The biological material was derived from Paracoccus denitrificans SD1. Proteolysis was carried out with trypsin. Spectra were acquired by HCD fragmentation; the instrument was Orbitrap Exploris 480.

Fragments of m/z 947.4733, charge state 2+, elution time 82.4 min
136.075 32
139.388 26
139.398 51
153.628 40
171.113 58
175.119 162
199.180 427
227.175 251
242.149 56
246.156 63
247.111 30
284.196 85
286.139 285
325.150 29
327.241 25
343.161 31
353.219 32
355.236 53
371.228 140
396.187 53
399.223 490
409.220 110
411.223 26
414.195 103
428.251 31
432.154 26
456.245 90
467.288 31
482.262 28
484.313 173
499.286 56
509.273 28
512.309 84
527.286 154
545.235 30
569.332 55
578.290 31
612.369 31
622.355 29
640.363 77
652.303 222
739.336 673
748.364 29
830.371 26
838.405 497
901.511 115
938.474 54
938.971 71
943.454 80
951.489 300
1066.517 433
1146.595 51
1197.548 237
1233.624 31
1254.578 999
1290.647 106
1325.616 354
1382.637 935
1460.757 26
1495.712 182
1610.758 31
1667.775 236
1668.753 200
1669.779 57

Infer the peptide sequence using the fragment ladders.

The precursor sits at m/z 947.4733 with charge 2+, so the neutral mass is 1892.932 Da.

In the y series, reading runs from the C-terminus and begins at water plus a proton (19.018):
y1 175.119: +156.101 = R
y2 246.156: +71.037 = A
y3 409.220: +163.064 = Y
y? 652.303: +243.083 = a gap (could be D + Q, or E + N, or G + W, in either order)
y? 739.336: +87.033 = S
y? 838.405: +99.069 = V
y? 951.489: +113.084 = L/I
y? 1066.517: +115.028 = D
y? 1197.548: +131.031 = M
y? 1254.578: +57.030 = G
y? 1325.616: +71.038 = A
y? 1382.637: +57.021 = G
y? 1495.712: +113.075 = L/I
y? 1610.758: +115.046 = D
y? 1667.775: +57.017 = G
From the final y ion to the full peptide (MH+): 226.16 = tentatively L/I + L/I

Here is the b series, read from the N-terminus and starting from a proton (1.007):
b2 227.175: +226.168 = tentatively L/I + L/I
b3 284.196: +57.021 = G
b4 399.223: +115.027 = D
b5 512.309: +113.086 = L/I
b6 569.332: +57.023 = G
b7 640.363: +71.031 = A
b? 943.454: +303.091 = a stretch of undetermined residues

What the steps support is [gap 226.168]GDLGAGMDLVS[gap 243.083]YAR; they leave the rest open. Leu and Ile weigh the same, so both are written L.

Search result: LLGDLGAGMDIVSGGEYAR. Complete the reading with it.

226.168: LL, 226.168 by calculation
243.083: GGE, 243.086 by calculation
The whole peptide comes to 1892.930 Da, against 1892.932 measured.

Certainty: firm
Assigned peaks: y1+ (175.119) | y2+ (246.156) | y3+ (409.220) | y6+ (652.303) | y7+ (739.336) | y8+ (838.405) | y9+ (951.489) | y10+ (1066.517) | y11+ (1197.548) | y12+ (1254.578) | y13+ (1325.616) | y14+ (1382.637) | y15+ (1495.712) | y15++ (748.364) | y16+ (1610.758) | y17+ (1667.775) | b2+ (227.175) | b3+ (284.196) | b4+ (399.223) | b5+ (512.309) | b6+ (569.332) | b7+ (640.363) | b10+ (943.454) | b7-H2O+ (622.355) | a2+ (199.180) | a4+ (371.228) | a5+ (484.313) | a7+ (612.369) | parent-H2O++ (938.474) | internal LG (171.113) | internal LGA (242.149) | internal LGD (286.139) | internal GDLG (343.161) | imm(Y) (136.075) | parent-H2O++ iso1 (938.971)